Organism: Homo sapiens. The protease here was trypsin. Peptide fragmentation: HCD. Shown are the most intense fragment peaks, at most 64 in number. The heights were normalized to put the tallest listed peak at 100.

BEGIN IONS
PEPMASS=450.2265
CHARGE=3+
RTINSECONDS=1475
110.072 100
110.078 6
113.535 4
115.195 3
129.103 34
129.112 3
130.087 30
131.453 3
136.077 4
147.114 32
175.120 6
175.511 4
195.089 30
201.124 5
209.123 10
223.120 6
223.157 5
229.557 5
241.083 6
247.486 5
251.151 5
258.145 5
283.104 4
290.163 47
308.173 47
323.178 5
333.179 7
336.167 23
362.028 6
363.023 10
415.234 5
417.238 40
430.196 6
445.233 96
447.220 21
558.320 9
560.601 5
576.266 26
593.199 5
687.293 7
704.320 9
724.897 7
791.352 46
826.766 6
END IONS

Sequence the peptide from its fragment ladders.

The precursor appears at m/z 450.2265 with charge 3+; its neutral mass is 1347.658 Da.

Here is the y series, read from the C-terminus and starting from water plus a proton (19.018):
y1 147.114: +128.096 = K
y? 333.179: +186.065 = possibly W, or A + D, or E + G
y? 447.220: +114.041 = N
y? 576.266: +129.046 = E
y? 704.320: +128.054 = Q
y? 791.352: +87.032 = S
Step from the final y ion to the whole peptide (MH+): 557.31 = an unassigned stretch

From a start of one proton (1.007), the b ions read from the N-terminal end:
b2 195.089: +194.082 = possibly G + H
b3 308.173: +113.084 = L/I
b4 445.233: +137.060 = H
b5 558.320: +113.087 = L/I

Combined: [194.082 Da]LHLSQEN[186.065 Da]K. These steps give only the mass of each gap. Leu and Ile weigh the same, so both are written L.

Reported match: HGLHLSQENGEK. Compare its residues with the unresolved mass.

194.082 = HG (calculated 194.080)
186.065 = GE (calculated 186.064)
The whole peptide comes to 1347.653 Da, against 1347.658 measured.

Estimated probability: 99%
Explained peaks: immonium H 110.072; y1-H2O+ 129.103; y1-NH3+ 130.087; y1+ 147.114; b2+ 195.089; int LS 201.124; b4++ 223.120; int LH-CO 223.157; int LH 251.151; y2-H2O+ 258.145; b3-H2O+ 290.163; b3+ 308.173; b6++ 323.178; y3+ 333.179; a4+ 417.238; y4-NH3+ 430.196; b4+ 445.233; y4+ 447.220; b5+ 558.320; y5+ 576.266; y6-NH3+ 687.293; y6+ 704.320; y7+ 791.352